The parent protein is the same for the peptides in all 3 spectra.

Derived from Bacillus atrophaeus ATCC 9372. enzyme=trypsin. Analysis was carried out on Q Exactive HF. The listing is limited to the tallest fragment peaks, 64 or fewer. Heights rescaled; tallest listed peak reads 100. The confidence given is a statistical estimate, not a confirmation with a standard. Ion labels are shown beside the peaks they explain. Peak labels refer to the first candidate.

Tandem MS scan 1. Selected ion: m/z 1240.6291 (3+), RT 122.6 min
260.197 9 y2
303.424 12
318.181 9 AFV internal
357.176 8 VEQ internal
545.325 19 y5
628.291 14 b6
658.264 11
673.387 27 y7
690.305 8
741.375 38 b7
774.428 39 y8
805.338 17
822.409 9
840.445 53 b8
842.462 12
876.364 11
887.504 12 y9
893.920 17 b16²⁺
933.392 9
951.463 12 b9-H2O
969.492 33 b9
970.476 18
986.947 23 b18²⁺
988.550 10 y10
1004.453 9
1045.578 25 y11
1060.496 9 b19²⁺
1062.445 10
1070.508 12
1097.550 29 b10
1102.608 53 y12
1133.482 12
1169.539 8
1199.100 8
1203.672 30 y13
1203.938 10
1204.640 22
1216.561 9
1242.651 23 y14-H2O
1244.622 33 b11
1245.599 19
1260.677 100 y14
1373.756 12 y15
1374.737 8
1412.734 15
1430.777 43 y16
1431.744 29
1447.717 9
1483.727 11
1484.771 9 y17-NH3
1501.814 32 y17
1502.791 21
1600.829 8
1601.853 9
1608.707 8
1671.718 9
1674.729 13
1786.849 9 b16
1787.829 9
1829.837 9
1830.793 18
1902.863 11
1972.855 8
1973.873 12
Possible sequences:
* [Gln->pyro-Glu]-QTTGKEIVEQFGEDQLDAFVAGIGTGGTITGAGEVLK - 99%

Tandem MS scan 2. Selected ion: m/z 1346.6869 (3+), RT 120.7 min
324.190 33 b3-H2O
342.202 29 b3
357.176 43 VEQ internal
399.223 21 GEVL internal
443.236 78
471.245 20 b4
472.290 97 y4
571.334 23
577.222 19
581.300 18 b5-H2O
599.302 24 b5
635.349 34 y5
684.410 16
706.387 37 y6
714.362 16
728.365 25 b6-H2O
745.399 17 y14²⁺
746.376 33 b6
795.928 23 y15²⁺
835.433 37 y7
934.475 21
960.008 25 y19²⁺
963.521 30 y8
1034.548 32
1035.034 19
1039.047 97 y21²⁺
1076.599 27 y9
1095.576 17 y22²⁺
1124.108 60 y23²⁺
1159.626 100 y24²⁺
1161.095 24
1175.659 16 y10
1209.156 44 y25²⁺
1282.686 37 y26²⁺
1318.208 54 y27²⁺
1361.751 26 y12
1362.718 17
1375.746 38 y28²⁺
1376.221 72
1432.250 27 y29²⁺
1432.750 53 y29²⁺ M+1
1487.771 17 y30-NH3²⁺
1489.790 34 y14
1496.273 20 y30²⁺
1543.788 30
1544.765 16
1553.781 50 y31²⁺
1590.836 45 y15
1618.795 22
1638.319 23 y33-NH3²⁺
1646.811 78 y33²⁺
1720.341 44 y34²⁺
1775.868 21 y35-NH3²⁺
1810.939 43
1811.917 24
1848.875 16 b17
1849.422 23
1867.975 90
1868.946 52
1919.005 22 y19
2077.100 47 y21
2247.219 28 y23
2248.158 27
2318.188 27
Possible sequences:
* EIVEQFGEDQLDAFVAGIGTGGTITGAGEVLKEAYPSIR - 99%

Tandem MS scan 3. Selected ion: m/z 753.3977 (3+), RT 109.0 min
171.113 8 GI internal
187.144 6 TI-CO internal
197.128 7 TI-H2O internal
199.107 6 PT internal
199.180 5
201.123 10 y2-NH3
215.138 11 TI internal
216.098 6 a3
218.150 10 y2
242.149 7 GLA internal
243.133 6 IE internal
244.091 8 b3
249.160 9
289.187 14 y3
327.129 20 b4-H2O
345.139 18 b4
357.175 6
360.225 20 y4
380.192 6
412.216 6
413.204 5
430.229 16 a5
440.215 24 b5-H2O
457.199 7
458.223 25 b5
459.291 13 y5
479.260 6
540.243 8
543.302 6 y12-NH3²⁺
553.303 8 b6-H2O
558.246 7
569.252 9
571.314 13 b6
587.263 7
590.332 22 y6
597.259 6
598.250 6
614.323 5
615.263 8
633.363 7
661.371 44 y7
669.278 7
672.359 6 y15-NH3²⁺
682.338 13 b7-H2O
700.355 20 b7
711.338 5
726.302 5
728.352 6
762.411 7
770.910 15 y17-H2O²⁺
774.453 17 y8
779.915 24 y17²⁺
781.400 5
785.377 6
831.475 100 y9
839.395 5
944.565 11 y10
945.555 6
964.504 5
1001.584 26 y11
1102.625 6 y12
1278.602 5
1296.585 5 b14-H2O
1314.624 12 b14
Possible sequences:
* AGDTIIEPTSGNTGIGLAMVAAAK - 99%

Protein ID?
Cysteine synthase (BATR1942_18975, A0ABN3ZKM5).

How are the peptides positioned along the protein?
AGDTIIEPTSGNTGIGLAMVAAAK (64-87), QTTGKEIVEQFGEDQLDAFVAGIGTGGTITGAGEVLK (156-192), EIVEQFGEDQLDAFVAGIGTGGTITGAGEVLKEAYPSIR (161-199).

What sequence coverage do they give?
Covered residues: 68/308 (22%).